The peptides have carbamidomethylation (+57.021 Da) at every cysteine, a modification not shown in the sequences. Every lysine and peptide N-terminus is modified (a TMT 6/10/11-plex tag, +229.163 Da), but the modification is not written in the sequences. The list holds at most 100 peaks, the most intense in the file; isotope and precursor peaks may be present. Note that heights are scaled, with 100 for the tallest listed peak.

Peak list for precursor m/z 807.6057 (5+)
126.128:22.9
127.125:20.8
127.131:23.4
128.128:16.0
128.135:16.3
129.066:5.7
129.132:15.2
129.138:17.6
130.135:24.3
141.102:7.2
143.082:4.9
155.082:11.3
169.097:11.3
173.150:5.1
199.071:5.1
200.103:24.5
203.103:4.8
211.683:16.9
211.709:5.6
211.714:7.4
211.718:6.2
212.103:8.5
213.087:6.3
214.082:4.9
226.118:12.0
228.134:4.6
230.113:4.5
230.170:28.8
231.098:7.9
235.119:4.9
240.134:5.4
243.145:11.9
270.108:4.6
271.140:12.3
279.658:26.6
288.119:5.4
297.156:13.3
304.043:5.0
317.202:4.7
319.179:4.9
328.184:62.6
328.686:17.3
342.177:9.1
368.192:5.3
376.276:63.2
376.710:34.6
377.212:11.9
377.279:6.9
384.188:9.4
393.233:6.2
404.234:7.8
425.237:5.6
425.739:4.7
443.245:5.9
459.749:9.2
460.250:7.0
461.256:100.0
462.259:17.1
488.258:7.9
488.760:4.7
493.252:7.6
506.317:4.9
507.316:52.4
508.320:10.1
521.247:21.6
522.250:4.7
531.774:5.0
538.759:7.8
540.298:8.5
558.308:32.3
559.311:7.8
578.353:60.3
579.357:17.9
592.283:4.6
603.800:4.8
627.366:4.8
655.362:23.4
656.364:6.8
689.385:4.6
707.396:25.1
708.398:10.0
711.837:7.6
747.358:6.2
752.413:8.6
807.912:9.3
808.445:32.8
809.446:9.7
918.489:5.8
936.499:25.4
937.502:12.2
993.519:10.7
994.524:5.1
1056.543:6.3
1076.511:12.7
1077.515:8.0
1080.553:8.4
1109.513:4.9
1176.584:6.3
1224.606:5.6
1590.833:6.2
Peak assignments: tag reporter 126.128, tag reporter 127.125, tag reporter 127.131, tag reporter 128.128, tag reporter 128.135, internal AG 129.066, tag reporter 129.132, tag reporter 129.138, tag reporter 130.135, internal AP-CO 141.102, internal AA 143.082, internal GP 155.082, internal AP 169.097, internal AAG 200.103, internal TE-CO 203.103, internal QT-H2O 212.103, internal TE-H2O 213.087, internal VQ 228.134, internal QT 230.113, cleaved tag 230.170, internal TE 231.098, internal HP 235.119, internal AAP 240.134, internal SEA-H2O 270.108, internal AAAG 271.140, internal SEA 288.119, b1 317.202, y1 376.276, y1 13C 377.279, internal PASQ 384.188, b2 404.234, b3-H2O 443.245, y6-H2O++ 459.749, y6-H2O++ 13C 460.250, b3 461.256, b3 13C 462.259, y2 507.316, y2 13C 508.320, internal PASQH 521.247, internal PASQH 13C 522.250, b4-H2O 540.298, b4 558.308, b4 13C 559.311, y3 578.353, y3 13C 579.357, a5 627.366, b5 655.362, b5 13C 656.364, y4-H2O 689.385, y4 707.396, y4 13C 708.398, b6 752.413, b8-H2O 918.489, b8 936.499, b8 13C 937.502, b9 993.519, b9 13C 994.524, b10 1080.553, b12 1224.606, y14 1590.833
Possible peptides: {"SSGPPPPSGSSGSEAAAGAAAPASQHPATGTGAVQTEAMK": "high"}
PTMs: only the fixed ones
Mass error: +1.7 ppm
Backbone bonds with an ion: 15 of 39
Stretches of unproven order: P7-S8, S11-G12, S13-H26, P27-T36

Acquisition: Organism of origin: Mus musculus. Sample details: material: liver. The digest was prepared with trypsin. Data acquired on Q Exactive HF.